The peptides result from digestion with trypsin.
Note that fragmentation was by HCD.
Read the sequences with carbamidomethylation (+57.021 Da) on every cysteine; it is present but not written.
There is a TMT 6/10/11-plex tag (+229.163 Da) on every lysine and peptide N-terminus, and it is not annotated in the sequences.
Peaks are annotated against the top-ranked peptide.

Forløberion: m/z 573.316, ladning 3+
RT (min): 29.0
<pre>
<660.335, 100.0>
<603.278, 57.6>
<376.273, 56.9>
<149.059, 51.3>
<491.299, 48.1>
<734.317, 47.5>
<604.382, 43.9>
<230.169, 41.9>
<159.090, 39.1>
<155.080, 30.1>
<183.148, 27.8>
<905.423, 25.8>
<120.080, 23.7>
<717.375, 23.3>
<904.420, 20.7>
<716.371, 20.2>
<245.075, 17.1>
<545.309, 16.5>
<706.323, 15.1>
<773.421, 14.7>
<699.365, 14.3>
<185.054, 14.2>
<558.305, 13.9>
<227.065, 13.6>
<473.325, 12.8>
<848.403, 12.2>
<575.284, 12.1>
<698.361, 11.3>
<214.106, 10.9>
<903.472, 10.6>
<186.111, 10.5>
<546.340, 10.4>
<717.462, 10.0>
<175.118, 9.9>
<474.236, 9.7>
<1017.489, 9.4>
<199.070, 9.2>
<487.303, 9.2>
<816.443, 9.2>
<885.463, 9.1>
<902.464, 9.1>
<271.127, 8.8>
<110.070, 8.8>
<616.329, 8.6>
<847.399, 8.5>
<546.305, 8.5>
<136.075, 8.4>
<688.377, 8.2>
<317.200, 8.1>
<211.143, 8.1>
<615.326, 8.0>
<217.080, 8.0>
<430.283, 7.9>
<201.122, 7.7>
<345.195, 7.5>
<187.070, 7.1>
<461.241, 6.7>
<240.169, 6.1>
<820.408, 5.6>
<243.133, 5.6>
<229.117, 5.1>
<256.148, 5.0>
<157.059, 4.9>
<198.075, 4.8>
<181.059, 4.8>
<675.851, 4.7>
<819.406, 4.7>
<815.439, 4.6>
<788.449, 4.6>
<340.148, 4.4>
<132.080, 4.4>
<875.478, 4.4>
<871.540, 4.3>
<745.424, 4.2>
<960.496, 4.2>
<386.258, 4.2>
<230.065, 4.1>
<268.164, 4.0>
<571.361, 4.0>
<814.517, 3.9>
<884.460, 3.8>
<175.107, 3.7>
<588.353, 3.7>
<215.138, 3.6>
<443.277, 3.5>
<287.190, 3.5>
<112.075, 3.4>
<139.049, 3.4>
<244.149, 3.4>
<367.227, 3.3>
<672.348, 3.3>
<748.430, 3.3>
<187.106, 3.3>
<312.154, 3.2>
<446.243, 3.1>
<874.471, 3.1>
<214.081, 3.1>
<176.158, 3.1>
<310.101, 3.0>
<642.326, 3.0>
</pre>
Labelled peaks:
- 376.273: y1 +K
- 491.299: y2 +D
- 604.382: y3 +I
- 717.462: y4 +I
- 814.517: y5 +P
- 871.540: y6 +G
- 345.195: b1 +D
- 474.236: b2 +E
- 603.278: b3 +E
- 734.317: b4 +M
- 847.399: b5 +I
- 904.420: b6 +G
- 317.200: a1
- 446.243: a2
- 575.284: a3
- 706.323: a4
- 819.406: a5
- 268.164: internal-IGP
- 230.169: whole tag
Best candidate: DEEMIGPIIDK (possible, 50%); DEEMIGPILDK (possible, 50%)
I/L variants: identical fragment masses.
Observed mass: 1716.926 Da